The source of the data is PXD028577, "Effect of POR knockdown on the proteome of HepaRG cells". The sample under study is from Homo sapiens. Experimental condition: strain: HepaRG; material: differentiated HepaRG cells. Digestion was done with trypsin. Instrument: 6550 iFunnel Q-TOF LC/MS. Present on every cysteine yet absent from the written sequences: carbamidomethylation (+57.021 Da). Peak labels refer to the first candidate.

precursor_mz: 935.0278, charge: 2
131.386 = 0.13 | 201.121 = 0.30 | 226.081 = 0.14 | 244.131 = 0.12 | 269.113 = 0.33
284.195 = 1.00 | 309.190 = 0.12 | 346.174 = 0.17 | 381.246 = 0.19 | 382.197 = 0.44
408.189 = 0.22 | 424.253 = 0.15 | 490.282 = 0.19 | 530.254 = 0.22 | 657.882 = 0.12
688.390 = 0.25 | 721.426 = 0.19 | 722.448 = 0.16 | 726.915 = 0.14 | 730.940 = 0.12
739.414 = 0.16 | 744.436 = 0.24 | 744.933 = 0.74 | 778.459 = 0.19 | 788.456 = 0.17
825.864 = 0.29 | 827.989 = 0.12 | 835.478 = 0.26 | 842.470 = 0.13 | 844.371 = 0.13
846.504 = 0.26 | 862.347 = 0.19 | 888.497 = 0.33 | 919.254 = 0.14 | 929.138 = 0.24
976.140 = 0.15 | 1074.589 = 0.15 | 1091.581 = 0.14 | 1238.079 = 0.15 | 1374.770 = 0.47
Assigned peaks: 269.113 (y2 +SY), 382.197 (y3 +L), 284.195 (b3 +LGI), 381.246 (b4 +P), 846.504 (b9), 1374.770 (b14)
Possible peptides:
#1 LGIPGPTPLPFLGNILSY - fairly confident
Elemental formula: C91H141N19O23
Share of listed intensity explained: 29%
Cleavages seen: 6 of 17
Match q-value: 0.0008
Protein match: Cytochrome P450 3A4 (CYP3A4, P08684)
Protein's organism: Homo sapiens
Observed mass: 1868.041 Da
Termini: one end was not made by the enzyme